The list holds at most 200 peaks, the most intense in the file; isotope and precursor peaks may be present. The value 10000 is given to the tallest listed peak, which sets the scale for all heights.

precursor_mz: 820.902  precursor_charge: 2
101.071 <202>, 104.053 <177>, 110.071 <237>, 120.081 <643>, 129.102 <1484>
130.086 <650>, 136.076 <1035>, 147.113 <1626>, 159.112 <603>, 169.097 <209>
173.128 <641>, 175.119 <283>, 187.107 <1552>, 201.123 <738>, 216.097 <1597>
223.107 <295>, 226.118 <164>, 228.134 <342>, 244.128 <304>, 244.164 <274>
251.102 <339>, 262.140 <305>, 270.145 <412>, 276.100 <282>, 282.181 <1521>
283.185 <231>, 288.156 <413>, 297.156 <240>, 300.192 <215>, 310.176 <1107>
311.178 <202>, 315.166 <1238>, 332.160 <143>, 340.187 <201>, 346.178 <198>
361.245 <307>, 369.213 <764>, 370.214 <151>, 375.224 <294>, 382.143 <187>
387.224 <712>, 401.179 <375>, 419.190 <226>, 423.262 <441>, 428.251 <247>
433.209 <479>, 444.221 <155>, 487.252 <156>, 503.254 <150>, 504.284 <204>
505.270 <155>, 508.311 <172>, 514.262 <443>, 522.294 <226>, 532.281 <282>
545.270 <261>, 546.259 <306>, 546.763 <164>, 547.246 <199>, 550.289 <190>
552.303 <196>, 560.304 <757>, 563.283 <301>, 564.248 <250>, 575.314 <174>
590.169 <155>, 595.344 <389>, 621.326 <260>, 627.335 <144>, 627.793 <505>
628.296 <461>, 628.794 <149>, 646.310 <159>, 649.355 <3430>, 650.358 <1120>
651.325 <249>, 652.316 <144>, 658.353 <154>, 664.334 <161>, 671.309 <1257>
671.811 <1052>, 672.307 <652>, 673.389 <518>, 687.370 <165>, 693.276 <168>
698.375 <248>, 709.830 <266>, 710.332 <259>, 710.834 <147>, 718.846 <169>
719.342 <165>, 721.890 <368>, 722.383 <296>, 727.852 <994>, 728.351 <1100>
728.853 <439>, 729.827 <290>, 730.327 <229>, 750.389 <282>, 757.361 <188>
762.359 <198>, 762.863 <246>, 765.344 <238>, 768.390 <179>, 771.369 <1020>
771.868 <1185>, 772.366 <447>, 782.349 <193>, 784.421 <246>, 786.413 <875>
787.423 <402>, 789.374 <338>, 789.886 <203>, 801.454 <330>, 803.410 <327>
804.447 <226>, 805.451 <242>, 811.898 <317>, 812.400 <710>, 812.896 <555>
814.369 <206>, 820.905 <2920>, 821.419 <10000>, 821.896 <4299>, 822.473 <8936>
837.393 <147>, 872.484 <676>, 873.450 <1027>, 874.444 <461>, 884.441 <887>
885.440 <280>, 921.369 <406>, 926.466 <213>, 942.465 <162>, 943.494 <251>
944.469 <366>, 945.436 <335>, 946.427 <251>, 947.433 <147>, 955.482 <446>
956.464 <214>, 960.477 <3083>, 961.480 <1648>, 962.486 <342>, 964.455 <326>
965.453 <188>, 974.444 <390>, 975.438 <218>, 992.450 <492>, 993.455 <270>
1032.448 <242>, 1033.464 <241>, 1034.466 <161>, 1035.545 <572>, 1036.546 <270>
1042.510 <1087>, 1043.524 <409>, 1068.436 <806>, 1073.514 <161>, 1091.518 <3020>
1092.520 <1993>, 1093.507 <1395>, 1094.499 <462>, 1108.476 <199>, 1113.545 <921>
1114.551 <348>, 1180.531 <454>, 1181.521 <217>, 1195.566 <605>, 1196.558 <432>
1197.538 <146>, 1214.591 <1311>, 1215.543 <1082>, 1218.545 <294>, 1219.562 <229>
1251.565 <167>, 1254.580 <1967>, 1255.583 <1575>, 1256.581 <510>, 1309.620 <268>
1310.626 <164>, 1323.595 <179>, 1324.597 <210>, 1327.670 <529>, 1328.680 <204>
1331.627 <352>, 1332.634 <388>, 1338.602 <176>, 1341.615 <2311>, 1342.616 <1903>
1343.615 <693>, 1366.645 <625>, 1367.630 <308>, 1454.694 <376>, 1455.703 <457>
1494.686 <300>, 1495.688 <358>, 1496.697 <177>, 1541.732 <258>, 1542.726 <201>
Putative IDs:
1) VSLSYMSSHPELYK (99%)
Theoretical neutral mass: 1639.7916 Da | Explained intensity: 50% | Precursor neutral mass: 1639.789 Da | Order not shown by the fragments: none
Fragment matches: 104.05 imm M | 110.07 imm H | 129.10 y1-18 | 130.09 y1-17 | 136.08 imm Y | 147.11 y1 | 159.11 a2 | 169.10 b2-18 | 173.13 internal SL-28 | 187.11 b2 | 201.12 internal SL | 223.11 internal SY-28 | 251.10 internal SY | 270.15 internal SLS-18 | 282.18 b3-18 | 283.19 b3-18+i | 288.16 internal SLS | 300.19 b3 | 310.18 y2 | 311.18 y2+i | 340.19 internal PEL | 369.21 b4-18 | 370.21 b4-18+i | 382.14 internal SYM | 387.22 b4 | 423.26 y3 | 522.29 a5 | 532.28 b5-18 | 546.26 y9^2 | 546.76 y9^2+i | 550.29 b5 | 552.30 y4 | 627.79 y10^2 | 628.30 y10^2+i | 628.79 y10^2+2i | 649.36 y5 | 650.36 y5+i | 671.31 y11^2 | 671.81 y11^2+i | 672.31 y11^2+2i | 718.85 y12-18^2 | 719.34 y12-18^2+i | 727.85 y12^2 | 728.35 y12^2+i | 728.85 y12^2+2i | 762.36 y13-18^2 | 762.86 y13-18^2+i | 771.37 y13^2 | 771.87 y13^2+i | 772.37 y13^2+2i | 786.41 y6 | 787.42 y6+i | 811.90 p-18^2 | 820.91 p^2 | 873.45 y7 | 942.47 y8-18 | 960.48 y8 | 961.48 y8+i | 962.49 y8+2i | 964.46 a9 | 965.45 a9+i | 974.44 b9-18 | 992.45 b9 | 993.46 b9+i | 1073.51 y9-18 | 1091.52 y9 | 1092.52 y9+i | 1218.55 b11 | 1254.58 y10 | 1255.58 y10+i | 1256.58 y10+2i | 1323.60 y11-18 | 1324.60 y11-17 | 1331.63 b12 | 1332.63 b12+i | 1341.62 y11 | 1342.62 y11+i | 1343.62 y11+2i | 1454.69 y12 | 1455.70 y12+i | 1494.69 b13 | 1495.69 b13+i | 1496.70 b13+2i | 1541.73 y13 | 1542.73 y13+i
Further peaks fit a co-eluting peptide: TNVLTASAGEAIMAHR (2+), giving 175.12 y1 | 216.10 b2 | 315.17 b3 | 428.25 b4 | 627.34 y5 | 687.37 b7 | 698.38 y6 | 884.44 y8 | 944.47 b10 | 955.48 y9 | 1042.51 y10 | 1113.55 y11 | 1214.59 y12 | 1327.67 y13

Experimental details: Proteolysis was carried out with trypsin. Which instrument and fragmentation? Orbitrap Exploris 480 and HCD.